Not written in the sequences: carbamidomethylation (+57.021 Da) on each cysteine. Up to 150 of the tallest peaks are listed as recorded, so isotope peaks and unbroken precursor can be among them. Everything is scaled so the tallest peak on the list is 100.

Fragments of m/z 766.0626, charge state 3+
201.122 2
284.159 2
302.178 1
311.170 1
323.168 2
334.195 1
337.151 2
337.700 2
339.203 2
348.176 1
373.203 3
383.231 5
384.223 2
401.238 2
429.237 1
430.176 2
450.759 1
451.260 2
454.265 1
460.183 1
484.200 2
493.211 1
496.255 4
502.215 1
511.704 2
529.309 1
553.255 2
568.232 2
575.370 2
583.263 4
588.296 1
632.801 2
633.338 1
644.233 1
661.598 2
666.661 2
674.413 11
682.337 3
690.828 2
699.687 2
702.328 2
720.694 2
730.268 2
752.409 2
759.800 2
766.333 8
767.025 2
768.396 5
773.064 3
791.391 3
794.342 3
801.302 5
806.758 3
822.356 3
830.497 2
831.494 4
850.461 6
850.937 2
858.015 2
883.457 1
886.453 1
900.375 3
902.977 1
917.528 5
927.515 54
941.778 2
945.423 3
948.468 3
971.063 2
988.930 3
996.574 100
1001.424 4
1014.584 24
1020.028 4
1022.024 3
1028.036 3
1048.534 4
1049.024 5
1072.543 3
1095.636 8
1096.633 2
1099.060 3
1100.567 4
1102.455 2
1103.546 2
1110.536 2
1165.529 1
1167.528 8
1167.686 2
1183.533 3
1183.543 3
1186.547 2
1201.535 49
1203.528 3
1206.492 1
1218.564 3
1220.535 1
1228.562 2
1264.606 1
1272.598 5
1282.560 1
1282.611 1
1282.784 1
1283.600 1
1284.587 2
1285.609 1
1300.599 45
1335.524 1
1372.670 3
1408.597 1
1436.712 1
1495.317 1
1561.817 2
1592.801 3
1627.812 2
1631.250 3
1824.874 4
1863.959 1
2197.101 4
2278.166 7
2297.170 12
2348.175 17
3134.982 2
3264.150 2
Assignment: unidentified
Neutral mass: 2295.166 Da

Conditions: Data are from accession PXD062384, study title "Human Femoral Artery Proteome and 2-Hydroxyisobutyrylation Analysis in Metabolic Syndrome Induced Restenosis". The origin of the sample is Homo sapiens. For digestion, trypsin was used. Acquisition instrument: timsTOF Pro. Fragments with a clear isotope pattern were recalculated as singly charged ions.